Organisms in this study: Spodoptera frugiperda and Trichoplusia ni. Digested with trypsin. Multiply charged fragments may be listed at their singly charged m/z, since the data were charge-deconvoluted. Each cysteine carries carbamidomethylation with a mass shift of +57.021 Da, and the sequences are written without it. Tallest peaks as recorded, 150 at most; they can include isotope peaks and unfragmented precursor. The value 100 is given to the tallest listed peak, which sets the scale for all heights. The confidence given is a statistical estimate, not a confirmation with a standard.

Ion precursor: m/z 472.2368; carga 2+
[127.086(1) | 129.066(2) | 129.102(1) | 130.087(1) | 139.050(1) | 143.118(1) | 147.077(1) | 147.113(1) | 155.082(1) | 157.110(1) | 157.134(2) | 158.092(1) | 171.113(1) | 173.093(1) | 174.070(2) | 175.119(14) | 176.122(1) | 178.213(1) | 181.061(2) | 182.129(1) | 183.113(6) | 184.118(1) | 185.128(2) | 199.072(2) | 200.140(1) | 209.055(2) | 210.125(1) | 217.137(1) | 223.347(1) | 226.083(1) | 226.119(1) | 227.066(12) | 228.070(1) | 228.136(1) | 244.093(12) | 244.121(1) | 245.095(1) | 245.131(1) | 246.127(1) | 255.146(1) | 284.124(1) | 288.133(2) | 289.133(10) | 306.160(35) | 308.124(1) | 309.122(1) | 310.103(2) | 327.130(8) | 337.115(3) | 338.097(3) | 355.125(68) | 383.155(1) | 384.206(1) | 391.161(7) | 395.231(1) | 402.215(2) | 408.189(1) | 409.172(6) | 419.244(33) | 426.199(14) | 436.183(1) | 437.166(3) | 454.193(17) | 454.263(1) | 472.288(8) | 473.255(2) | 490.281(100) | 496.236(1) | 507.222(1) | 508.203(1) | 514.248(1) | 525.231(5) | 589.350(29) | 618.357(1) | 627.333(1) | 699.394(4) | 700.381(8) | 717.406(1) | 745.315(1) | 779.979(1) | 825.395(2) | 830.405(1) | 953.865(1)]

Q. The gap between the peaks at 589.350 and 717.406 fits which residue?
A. The spacing of 128.056 matches glutamine (Q), whose residue mass is 128.059.

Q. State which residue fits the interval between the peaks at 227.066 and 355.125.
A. The gap amounts to 128.059; the matching residue is glutamine (Q) at residue mass 128.059.

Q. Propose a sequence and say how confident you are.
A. [Gln->pyro-Glu]-QDQVAIMR
Probability: 0.99

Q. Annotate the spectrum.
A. 490.28 (y4), 355.13 (b3), 306.16 (y2), 419.24 (y3), 589.35 (y5), 454.19 (b4), 175.12 (y1), 426.20 (a4), 244.09 (internal DQ), 227.07 (b2), 289.13 (y2-NH3), 327.13 (a3), 700.38 (y6-NH3), 525.23 (b5), 338.10 (b3-NH3), 437.17 (b4-NH3), 337.12 (b3-H2O), 209.06 (b2-H2O), 199.07 (a2), 157.13 (internal AI-CO), 185.13 (internal AI), 402.22 (y3-NH3), 158.09 (y1-NH3), 717.41 (y6), 200.14 (internal QV-CO), 228.07 (b2 iso1), 436.18 (b4-H2O), 508.20 (b5-NH3), 245.10 (internal DQ iso1), 217.14 (internal IM-CO), 245.13 (internal IM), 171.11 (internal VA), 228.14 (internal QV), 176.12 (y1 iso1), 157.11 (y1-H2O), 507.22 (b5-H2O), 143.12 (internal VA-CO)